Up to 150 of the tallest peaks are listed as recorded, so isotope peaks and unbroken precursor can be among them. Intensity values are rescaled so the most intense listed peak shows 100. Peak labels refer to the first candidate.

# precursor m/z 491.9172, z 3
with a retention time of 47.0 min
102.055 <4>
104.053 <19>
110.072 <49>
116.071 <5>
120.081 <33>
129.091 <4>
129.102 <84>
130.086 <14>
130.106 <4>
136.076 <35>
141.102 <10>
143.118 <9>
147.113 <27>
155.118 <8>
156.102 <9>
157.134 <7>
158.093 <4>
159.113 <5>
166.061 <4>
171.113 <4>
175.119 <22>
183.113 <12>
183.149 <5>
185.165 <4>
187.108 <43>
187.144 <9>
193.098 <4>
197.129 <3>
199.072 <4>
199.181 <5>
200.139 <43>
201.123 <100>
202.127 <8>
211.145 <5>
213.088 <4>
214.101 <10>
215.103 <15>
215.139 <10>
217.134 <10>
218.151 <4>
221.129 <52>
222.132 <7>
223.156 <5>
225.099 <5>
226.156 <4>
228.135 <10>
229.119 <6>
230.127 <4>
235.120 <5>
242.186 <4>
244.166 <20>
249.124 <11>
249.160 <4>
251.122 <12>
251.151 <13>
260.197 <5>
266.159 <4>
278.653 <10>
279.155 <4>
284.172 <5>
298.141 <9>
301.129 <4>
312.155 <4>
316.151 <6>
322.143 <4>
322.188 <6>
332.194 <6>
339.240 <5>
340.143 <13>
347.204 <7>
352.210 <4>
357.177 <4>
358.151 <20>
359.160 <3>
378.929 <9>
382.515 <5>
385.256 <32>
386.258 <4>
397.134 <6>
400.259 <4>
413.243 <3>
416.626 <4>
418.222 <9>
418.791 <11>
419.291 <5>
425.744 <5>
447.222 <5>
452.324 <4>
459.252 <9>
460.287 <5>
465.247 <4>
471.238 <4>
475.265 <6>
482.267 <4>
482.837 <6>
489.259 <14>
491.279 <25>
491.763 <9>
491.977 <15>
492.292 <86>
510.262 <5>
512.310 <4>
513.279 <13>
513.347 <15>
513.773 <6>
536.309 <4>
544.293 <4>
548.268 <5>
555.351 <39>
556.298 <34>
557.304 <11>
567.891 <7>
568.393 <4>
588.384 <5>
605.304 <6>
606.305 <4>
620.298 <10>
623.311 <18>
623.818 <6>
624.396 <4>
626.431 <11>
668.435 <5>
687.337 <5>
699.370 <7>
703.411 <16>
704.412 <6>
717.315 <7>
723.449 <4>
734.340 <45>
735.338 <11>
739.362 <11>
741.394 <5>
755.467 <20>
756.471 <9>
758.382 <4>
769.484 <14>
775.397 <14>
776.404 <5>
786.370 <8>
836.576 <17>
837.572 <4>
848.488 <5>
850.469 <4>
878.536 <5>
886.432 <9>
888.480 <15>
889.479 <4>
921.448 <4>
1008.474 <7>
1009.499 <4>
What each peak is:
147.113 y1 +K
218.151 y2 +A
332.194 y3 +N
447.222 y4 +D
548.268 y5 +T
775.397 y7 +NL
888.480 y8 +L
623.311 y11(2+) +GYH
229.119 b2 +DI
129.102 y1-H2O
130.086 y1-NH3
200.139 y2-H2O
201.123 a2
358.151 internal GYH
471.238 internal IGYH
110.072 imm. H
136.076 imm. Y
130.106 y1-H2O+i
202.127 a2+i
623.818 y11(2+)+i
776.404 y7+i
889.479 y8+i
Shortlist:
  DIGYHLNLTDNAK	99%
Chemical formula: C64H100N18O22
Calculated monoisotopic mass: 1472.7260 Da
Precursor error: +2.6 ppm
Cleavages seen: 8 of 12
Precursor neutral mass: 1472.730 Da
Stretches of unproven order: D1-I2, G3-H5, N7-L8
Likely also present: TFNMAGWR [z=2] - y1 175.119, b2 249.124, y3 418.222, y4 489.259, y5 620.298, y6 734.340

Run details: The specimen is from Maribacter sp. MAR_2009_72. Proteolytic enzyme: trypsin. The instrument in this experiment was Q Exactive HF; ions were fragmented by HCD.